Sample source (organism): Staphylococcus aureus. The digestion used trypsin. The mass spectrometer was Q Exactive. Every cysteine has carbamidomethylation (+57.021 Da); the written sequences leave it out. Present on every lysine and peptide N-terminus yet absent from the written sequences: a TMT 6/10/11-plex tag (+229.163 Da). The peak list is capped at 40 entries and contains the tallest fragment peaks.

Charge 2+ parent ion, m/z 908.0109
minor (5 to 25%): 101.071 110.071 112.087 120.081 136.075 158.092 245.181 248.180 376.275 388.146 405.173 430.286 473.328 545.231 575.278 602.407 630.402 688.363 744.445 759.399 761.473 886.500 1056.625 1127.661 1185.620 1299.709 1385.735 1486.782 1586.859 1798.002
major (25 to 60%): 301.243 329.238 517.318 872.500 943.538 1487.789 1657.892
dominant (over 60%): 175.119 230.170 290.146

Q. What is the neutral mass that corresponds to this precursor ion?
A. 1814.007 Da, where the mass equals 2 times (m/z − 1.00728).

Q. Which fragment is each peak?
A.
ion	m/z
y1	175.12
y2	290.15
y3	405.17
y5	575.28
y6	688.36
y7	759.40
y11	1185.62
y13	1385.74
y14	1486.78
b1	329.24
b2	430.29
b3	517.32
b4	630.40
b5	744.45
b6	872.50
b7	943.54
b8	1056.63
b9	1127.66
y1-NH3	158.09
y3-NH3	388.15
a1	301.24
a4	602.41
imm. Q	101.07
imm. R-NH3	112.09
tag ion	230.17

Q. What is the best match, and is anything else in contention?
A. {"VTSLNQAIALGIDDR": "99%"}

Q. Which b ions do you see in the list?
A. b1, b2, b3, b4, b5, b6, b7, b8 and b9.

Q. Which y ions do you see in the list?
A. y1, y2, y3, y5, y6, y7, y11, y13 and y14.

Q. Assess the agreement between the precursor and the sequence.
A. Compared with the calculated m/z (908.0123), the error amounts to -1.6 ppm.

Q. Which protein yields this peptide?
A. N-acetylglucosamine-6-phosphate deacetylase (TMSFP482_06510, A0A5S9I380), residues 345 to 359 (not unique: other genes encoding it, 4).